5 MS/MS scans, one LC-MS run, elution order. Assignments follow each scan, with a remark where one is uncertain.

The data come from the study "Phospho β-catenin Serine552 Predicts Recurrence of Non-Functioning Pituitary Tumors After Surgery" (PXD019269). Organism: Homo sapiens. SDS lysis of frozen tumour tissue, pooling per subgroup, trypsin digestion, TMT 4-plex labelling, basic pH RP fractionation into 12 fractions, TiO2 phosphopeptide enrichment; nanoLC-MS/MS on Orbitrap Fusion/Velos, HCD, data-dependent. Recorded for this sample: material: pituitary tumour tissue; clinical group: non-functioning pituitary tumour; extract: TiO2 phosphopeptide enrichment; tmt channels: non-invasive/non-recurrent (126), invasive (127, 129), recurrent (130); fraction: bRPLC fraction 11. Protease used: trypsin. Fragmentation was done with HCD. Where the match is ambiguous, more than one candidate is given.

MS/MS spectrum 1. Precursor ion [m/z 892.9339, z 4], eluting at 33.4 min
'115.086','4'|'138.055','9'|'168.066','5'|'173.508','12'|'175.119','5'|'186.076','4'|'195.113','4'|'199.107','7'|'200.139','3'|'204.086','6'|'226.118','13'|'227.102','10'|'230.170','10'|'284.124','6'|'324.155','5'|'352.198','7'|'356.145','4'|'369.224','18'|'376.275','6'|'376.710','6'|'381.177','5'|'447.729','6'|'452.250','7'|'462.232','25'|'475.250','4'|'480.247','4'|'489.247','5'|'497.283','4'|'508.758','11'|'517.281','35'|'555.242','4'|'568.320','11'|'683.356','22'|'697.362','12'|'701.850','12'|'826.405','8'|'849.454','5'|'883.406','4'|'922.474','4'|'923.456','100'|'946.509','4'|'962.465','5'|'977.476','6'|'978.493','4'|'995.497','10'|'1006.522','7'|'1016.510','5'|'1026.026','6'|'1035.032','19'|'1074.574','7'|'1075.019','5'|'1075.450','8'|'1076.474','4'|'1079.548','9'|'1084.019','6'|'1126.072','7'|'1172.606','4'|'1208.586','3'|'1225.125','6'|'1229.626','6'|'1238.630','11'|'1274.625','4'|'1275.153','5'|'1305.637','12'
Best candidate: [TMT6plex]-GTEPS[Phospho]PGGTPQPSRPVSPAGPPEGVPEEAQPPR (95%)
Modified residues: a TMT 6/10/11-plex tag on the N-terminus and phosphorylation on S5 | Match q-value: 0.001 | Source protein: B-cell CLL/lymphoma 7 protein family member C (BCL7C, Q8WUZ0) | Position in protein: 110-142
Annotated peaks:
'115.086','4' = n/a|'138.055','9' = n/a|'168.066','5' = n/a|'173.508','12' = n/a|'175.119','5' = y1|'186.076','4' = n/a|'195.113','4' = PP internal|'199.107','7' = TP internal|'200.139','3' = n/a|'204.086','6' = n/a|'226.118','13' = PQ internal|'227.102','10' = EP internal|'230.170','10' = tag ion|'284.124','6' = PEG internal|'324.155','5' = PPE internal|'352.198','7' = y3-NH3|'356.145','4' = PEE internal|'369.224','18' = y3|'376.275','6' = n/a|'376.710','6' = n/a|'381.177','5' = GPPE internal|'447.729','6' = n/a|'452.250','7' = PVSPA internal|'462.232','25' = y8²⁺|'475.250','4' = n/a|'480.247','4' = PPEGV internal|'489.247','5' = n/a|'497.283','4' = y4|'508.758','11' = n/a|'517.281','35' = b3|'555.242','4' = PEEAQ internal|'568.320','11' = y5|'683.356','22' = b5-H3PO4|'697.362','12' = y6|'701.850','12' = y13²⁺|'826.405','8' = y7|'849.454','5' = n/a|'883.406','4' = n/a|'922.474','4' = b17-H3PO4²⁺|'923.456','100' = y8|'946.509','4' = n/a|'962.465','5' = b17-H2O²⁺|'977.476','6' = n/a|'978.493','4' = n/a|'995.497','10' = b9-H3PO4|'1006.522','7' = b19-H3PO4²⁺|'1016.510','5' = n/a|'1026.026','6' = n/a|'1035.032','19' = b20-H3PO4²⁺|'1074.574','7' = n/a|'1075.019','5' = b20-H2O²⁺|'1075.450','8' = n/a|'1076.474','4' = n/a|'1079.548','9' = y10|'1084.019','6' = b20²⁺|'1126.072','7' = y22²⁺|'1172.606','4' = n/a|'1208.586','3' = y11|'1225.125','6' = b24-H3PO4²⁺|'1229.626','6' = y24-H2O²⁺|'1238.630','11' = y24²⁺|'1274.625','4' = n/a|'1275.153','5' = n/a|'1305.637','12' = y12

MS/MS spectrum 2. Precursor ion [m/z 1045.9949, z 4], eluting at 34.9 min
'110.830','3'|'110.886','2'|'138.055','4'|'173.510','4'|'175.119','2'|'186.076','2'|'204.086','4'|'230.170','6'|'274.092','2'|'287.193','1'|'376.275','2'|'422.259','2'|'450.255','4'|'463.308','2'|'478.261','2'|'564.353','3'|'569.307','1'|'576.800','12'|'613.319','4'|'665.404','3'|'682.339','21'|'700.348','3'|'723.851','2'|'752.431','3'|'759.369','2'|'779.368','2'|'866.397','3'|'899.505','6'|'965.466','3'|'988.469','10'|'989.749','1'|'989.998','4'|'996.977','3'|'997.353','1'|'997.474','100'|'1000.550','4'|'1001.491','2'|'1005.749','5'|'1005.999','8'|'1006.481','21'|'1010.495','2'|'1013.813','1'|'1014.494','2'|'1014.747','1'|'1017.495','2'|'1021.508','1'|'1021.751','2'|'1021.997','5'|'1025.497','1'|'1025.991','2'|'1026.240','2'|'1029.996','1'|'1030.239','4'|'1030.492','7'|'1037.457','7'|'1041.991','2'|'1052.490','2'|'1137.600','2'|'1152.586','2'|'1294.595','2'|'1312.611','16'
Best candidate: [TMT6plex]-EAGSGPARQS[Phospho]PVAM[Oxidation]ETASTGVAGVSSAM[Oxidation]DHTFSTTSK[TMT6plex] (85%)
Modified residues: a TMT 6/10/11-plex tag on the N-terminus, phosphorylation on S10, oxidation on M14, oxidation on M28 and a TMT 6/10/11-plex tag on K37 | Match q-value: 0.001 | Source protein: Reticulon-1 (RTN1, Q16799) | Position in protein: 62-98
Annotated peaks:
'110.830','3' = n/a|'110.886','2' = n/a|'138.055','4' = n/a|'173.510','4' = n/a|'175.119','2' = n/a|'186.076','2' = n/a|'204.086','4' = n/a|'230.170','6' = tag ion|'274.092','2' = n/a|'287.193','1' = n/a|'376.275','2' = y1|'422.259','2' = n/a|'450.255','4' = y6²⁺|'463.308','2' = y2|'478.261','2' = b8²⁺|'564.353','3' = y3|'569.307','1' = y8²⁺|'576.800','12' = b10-H3PO4²⁺|'613.319','4' = b5-H2O|'665.404','3' = y4|'682.339','21' = n/a|'700.348','3' = y10²⁺|'723.851','2' = b12²⁺|'752.431','3' = y5|'759.369','2' = b13²⁺|'779.368','2' = y12²⁺|'866.397','3' = n/a|'899.505','6' = y6|'965.466','3' = n/a|'988.469','10' = n/a|'989.749','1' = n/a|'989.998','4' = n/a|'996.977','3' = n/a|'997.353','1' = n/a|'997.474','100' = n/a|'1000.550','4' = y7|'1001.491','2' = n/a|'1005.749','5' = n/a|'1005.999','8' = n/a|'1006.481','21' = n/a|'1010.495','2' = n/a|'1013.813','1' = n/a|'1014.494','2' = y18²⁺|'1014.747','1' = n/a|'1017.495','2' = n/a|'1021.508','1' = parent-H3PO4⁴⁺|'1021.751','2' = parent-H3PO4⁴⁺ iso1|'1021.997','5' = parent-H3PO4⁴⁺ iso2|'1025.497','1' = n/a|'1025.991','2' = n/a|'1026.240','2' = n/a|'1029.996','1' = parent-CH4SO⁴⁺|'1030.239','4' = parent-CH4SO⁴⁺ iso1|'1030.492','7' = parent-CH4SO⁴⁺ iso2|'1037.457','7' = n/a|'1041.991','2' = n/a|'1052.490','2' = n/a|'1137.600','2' = y8|'1152.586','2' = b10-H3PO4|'1294.595','2' = n/a|'1312.611','16' = b25²⁺

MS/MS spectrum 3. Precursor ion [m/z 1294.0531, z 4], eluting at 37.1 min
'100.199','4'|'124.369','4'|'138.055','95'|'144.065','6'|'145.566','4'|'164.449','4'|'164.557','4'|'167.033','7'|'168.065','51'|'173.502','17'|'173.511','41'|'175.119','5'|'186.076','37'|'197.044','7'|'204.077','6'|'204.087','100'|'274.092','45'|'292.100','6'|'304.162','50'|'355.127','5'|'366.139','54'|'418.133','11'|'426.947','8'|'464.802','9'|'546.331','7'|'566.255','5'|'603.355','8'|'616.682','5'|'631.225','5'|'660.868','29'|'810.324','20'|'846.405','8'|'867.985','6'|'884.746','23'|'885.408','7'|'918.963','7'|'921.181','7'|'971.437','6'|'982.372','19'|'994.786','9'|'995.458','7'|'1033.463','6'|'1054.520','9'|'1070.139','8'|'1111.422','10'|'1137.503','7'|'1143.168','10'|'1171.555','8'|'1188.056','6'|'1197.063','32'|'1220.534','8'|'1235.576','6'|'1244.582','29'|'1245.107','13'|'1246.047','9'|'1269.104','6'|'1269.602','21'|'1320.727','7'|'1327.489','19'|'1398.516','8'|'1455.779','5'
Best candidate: [TMT6plex]-K[TMT6plex]QVNYNDGSQEDRDWQDDQSDNQSDYSVASEEGDEDFDER (90%)
Modified residues: a TMT 6/10/11-plex tag on the N-terminus and a TMT 6/10/11-plex tag on K1 | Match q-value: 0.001 | Source protein: Chromodomain-helicase-DNA-binding protein 4 (CHD4, Q14839) | Position in protein: 1341-1380
Annotated peaks:
'100.199','4' = n/a|'124.369','4' = n/a|'138.055','95' = n/a|'144.065','6' = n/a|'145.566','4' = n/a|'164.449','4' = n/a|'164.557','4' = n/a|'167.033','7' = n/a|'168.065','51' = n/a|'173.502','17' = n/a|'173.511','41' = n/a|'175.119','5' = y1|'186.076','37' = n/a|'197.044','7' = n/a|'204.077','6' = n/a|'204.087','100' = n/a|'274.092','45' = n/a|'292.100','6' = n/a|'304.162','50' = y2|'355.127','5' = n/a|'366.139','54' = n/a|'418.133','11' = n/a|'426.947','8' = n/a|'464.802','9' = b4²⁺|'546.331','7' = b5²⁺|'566.255','5' = y4|'603.355','8' = b6²⁺|'616.682','5' = n/a|'631.225','5' = n/a|'660.868','29' = b7²⁺|'810.324','20' = y6|'846.405','8' = b17³⁺|'867.985','6' = n/a|'884.746','23' = b18³⁺|'885.408','7' = n/a|'918.963','7' = b12²⁺|'921.181','7' = n/a|'971.437','6' = n/a|'982.372','19' = y8|'994.786','9' = b21³⁺|'995.458','7' = n/a|'1033.463','6' = n/a|'1054.520','9' = b14²⁺|'1070.139','8' = n/a|'1111.422','10' = y9|'1137.503','7' = n/a|'1143.168','10' = n/a|'1171.555','8' = n/a|'1188.056','6' = n/a|'1197.063','32' = n/a|'1220.534','8' = n/a|'1235.576','6' = n/a|'1244.582','29' = n/a|'1245.107','13' = n/a|'1246.047','9' = n/a|'1269.104','6' = b17²⁺|'1269.602','21' = n/a|'1320.727','7' = b7|'1327.489','19' = y11|'1398.516','8' = y12|'1455.779','5' = n/a

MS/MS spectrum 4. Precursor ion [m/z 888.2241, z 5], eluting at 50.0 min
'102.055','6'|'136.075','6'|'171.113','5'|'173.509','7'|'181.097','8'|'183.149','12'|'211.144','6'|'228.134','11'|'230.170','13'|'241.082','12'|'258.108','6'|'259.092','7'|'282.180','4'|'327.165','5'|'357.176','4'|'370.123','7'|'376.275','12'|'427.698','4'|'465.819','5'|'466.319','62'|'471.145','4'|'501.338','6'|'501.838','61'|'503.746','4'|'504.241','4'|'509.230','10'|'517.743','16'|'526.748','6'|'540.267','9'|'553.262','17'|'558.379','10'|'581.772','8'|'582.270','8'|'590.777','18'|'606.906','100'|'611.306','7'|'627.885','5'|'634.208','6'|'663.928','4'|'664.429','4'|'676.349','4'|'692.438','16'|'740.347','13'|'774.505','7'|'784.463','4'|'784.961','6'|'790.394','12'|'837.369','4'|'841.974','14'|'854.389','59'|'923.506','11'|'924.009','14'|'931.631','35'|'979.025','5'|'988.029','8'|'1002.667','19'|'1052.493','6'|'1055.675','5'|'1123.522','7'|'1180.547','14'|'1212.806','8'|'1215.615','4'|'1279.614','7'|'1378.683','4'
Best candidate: [TMT6plex]-YM[Oxidation]AENPTAGVVQEEEEDNLEYDS[Phospho]DGNPIAPTK[TMT6plex]K[TMT6plex] (99%)
Modified residues: a TMT 6/10/11-plex tag on the N-terminus, oxidation on M2, phosphorylation on S23, a TMT 6/10/11-plex tag on K32 and a TMT 6/10/11-plex tag on K33 | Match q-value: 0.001 | Source protein: ATP-dependent RNA helicase DDX42 (DDX42, Q86XP3) | Position in protein: 163-195
Annotated peaks:
'102.055','6' = Imm-E|'136.075','6' = Imm-Y|'171.113','5' = n/a|'173.509','7' = n/a|'181.097','8' = n/a|'183.149','12' = PI-CO internal|'211.144','6' = PI internal|'228.134','11' = VQ internal|'230.170','13' = tag ion|'241.082','12' = EE-H2O internal|'258.108','6' = QE internal|'259.092','7' = EE internal|'282.180','4' = PIA internal|'327.165','5' = PTAG internal|'357.176','4' = VQE internal|'370.123','7' = n/a|'376.275','12' = y1|'427.698','4' = n/a|'465.819','5' = n/a|'466.319','62' = y4²⁺|'471.145','4' = n/a|'501.338','6' = n/a|'501.838','61' = y5²⁺|'503.746','4' = n/a|'504.241','4' = n/a|'509.230','10' = n/a|'517.743','16' = n/a|'526.748','6' = n/a|'540.267','9' = b2|'553.262','17' = n/a|'558.379','10' = y6²⁺|'581.772','8' = n/a|'582.270','8' = n/a|'590.777','18' = n/a|'606.906','100' = y7²⁺|'611.306','7' = b3|'627.885','5' = n/a|'634.208','6' = n/a|'663.928','4' = y8²⁺|'664.429','4' = y8²⁺ iso1|'676.349','4' = b4-CH4SO|'692.438','16' = y9²⁺|'740.347','13' = b4|'774.505','7' = n/a|'784.463','4' = y11-H3PO4²⁺|'784.961','6' = y11-H3PO4²⁺ iso1|'790.394','12' = b5-CH4SO|'837.369','4' = b5-NH3|'841.974','14' = y12-H3PO4²⁺|'854.389','59' = b5|'923.506','11' = y13-H3PO4²⁺|'924.009','14' = y13-H3PO4²⁺ iso1|'931.631','35' = y4|'979.025','5' = n/a|'988.029','8' = y14-H3PO4²⁺|'1002.667','19' = y5|'1052.493','6' = b7|'1055.675','5' = n/a|'1123.522','7' = b8|'1180.547','14' = b9|'1212.806','8' = y7|'1215.615','4' = b10-CH4SO|'1279.614','7' = b10|'1378.683','4' = b11

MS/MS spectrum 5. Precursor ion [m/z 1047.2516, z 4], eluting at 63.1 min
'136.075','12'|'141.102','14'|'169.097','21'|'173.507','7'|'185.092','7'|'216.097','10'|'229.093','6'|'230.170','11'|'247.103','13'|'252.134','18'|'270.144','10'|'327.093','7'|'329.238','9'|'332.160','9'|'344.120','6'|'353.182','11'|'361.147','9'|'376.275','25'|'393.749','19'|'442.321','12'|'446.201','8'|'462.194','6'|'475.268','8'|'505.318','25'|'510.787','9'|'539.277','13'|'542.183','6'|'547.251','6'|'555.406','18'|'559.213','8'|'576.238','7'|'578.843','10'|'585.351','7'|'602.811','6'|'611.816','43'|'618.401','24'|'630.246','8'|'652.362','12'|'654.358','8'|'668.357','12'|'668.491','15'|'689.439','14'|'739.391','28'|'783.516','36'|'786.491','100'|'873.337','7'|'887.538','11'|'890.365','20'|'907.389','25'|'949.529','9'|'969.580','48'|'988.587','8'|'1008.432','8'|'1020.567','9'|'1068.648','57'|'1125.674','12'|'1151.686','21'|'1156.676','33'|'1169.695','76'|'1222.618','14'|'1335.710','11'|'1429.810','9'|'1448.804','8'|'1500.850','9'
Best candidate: [TMT6plex]-GHDLSPLASDILTNTS[Phospho]GSM[Oxidation]DEGDDYLPATTPALEK[TMT6plex] (25%); or [TMT6plex]-GHDLSPLASDILTNTSGS[Phospho]M[Oxidation]DEGDDYLPATTPALEK[TMT6plex] (25%); or [TMT6plex]-GHDLSPLASDILTNTSGSM[Oxidation]DEGDDY[Phospho]LPATTPALEK[TMT6plex] (15%); or [TMT6plex]-GHDLSPLASDILT[Phospho]NTSGSM[Oxidation]DEGDDYLPATTPALEK[TMT6plex] (10%)
Annotated peaks under the best match:
'136.075','12' = Imm-Y|'141.102','14' = PA-CO internal|'169.097','21' = PA internal|'173.507','7' = n/a|'185.092','7' = SP internal|'216.097','10' = TN internal|'229.093','6' = n/a|'230.170','11' = tag ion|'247.103','13' = n/a|'252.134','18' = n/a|'270.144','10' = b3²⁺|'327.093','7' = n/a|'329.238','9' = n/a|'332.160','9' = n/a|'344.120','6' = n/a|'353.182','11' = n/a|'361.147','9' = n/a|'376.275','25' = y1|'393.749','19' = y5²⁺|'442.321','12' = n/a|'446.201','8' = n/a|'462.194','6' = n/a|'475.268','8' = b7²⁺|'505.318','25' = y2|'510.787','9' = b8²⁺|'539.277','13' = b3|'542.183','6' = n/a|'547.251','6' = n/a|'555.406','18' = n/a|'559.213','8' = n/a|'576.238','7' = n/a|'578.843','10' = y9²⁺|'585.351','7' = n/a|'602.811','6' = b10-H2O²⁺|'611.816','43' = b10²⁺|'618.401','24' = y3|'630.246','8' = n/a|'652.362','12' = b4|'654.358','8' = n/a|'668.357','12' = b11²⁺|'668.491','15' = n/a|'689.439','14' = y4|'739.391','28' = b5|'783.516','36' = n/a|'786.491','100' = y5|'873.337','7' = n/a|'887.538','11' = y6|'890.365','20' = n/a|'907.389','25' = n/a|'949.529','9' = b7|'969.580','48' = n/a|'988.587','8' = y7|'1008.432','8' = n/a|'1020.567','9' = b8|'1068.648','57' = n/a|'1125.674','12' = n/a|'1151.686','21' = n/a|'1156.676','33' = y9|'1169.695','76' = n/a|'1222.618','14' = b10|'1335.710','11' = b11|'1429.810','9' = n/a|'1448.804','8' = b12|'1500.850','9' = n/a